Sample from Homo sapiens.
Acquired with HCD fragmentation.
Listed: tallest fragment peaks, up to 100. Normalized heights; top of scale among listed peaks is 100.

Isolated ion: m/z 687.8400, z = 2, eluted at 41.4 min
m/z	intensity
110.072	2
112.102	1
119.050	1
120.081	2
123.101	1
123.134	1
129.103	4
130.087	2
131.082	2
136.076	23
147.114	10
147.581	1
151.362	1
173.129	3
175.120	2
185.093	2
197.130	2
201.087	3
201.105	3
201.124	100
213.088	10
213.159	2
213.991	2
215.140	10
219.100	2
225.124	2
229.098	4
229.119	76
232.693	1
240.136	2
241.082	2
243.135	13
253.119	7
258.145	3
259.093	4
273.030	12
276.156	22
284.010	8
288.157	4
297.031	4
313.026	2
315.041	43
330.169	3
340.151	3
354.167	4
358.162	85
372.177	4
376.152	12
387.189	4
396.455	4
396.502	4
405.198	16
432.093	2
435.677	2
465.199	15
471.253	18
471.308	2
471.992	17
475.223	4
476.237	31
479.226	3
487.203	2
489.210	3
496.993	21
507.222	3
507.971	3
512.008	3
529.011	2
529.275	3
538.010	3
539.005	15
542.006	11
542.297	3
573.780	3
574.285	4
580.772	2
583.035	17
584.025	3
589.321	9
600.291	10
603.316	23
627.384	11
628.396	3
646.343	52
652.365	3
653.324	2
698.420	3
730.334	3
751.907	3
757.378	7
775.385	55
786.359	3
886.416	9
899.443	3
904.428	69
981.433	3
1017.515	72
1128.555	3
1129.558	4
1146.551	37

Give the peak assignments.
129.103 y1-H2O, 130.087 y1-NH3, 147.114 y1, 201.087 AE internal, 201.124 a2, 215.140 LE-CO internal, 225.124 LE-H2O internal, 229.119 b2, 241.082 EE-H2O internal, 243.135 LE internal, 258.145 y2-H2O, 259.093 EE internal, 276.156 y2, 330.169 a3, 340.151 b3-H2O, 354.167 ELE-H2O internal, 358.162 b3, 372.177 ELE internal, 387.189 y3-H2O, 405.198 y3, 476.237 y4, 573.780 y10++, 589.321 y5, 600.291 b5, 646.343 y6, 757.378 y7-H2O, 775.385 y7, 786.359 b7, 886.416 y8-H2O, 899.443 b8, 904.428 y8, 1017.515 y9, 1128.555 y10-H2O, 1129.558 y10-H2O 13C, 1146.551 y10

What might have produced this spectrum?
* DLELEEGLAEEK | high

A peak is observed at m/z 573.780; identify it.
The peak at m/z 573.780 is the ion y10++, which here means the last 10 residues (ELEEGLAEEK), charge 2+.

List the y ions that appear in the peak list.
y1, y2, y3, y4, y5, y6, y7, y8, y9 and y10.

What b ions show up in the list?
b2, b3, b5, b7 and b8.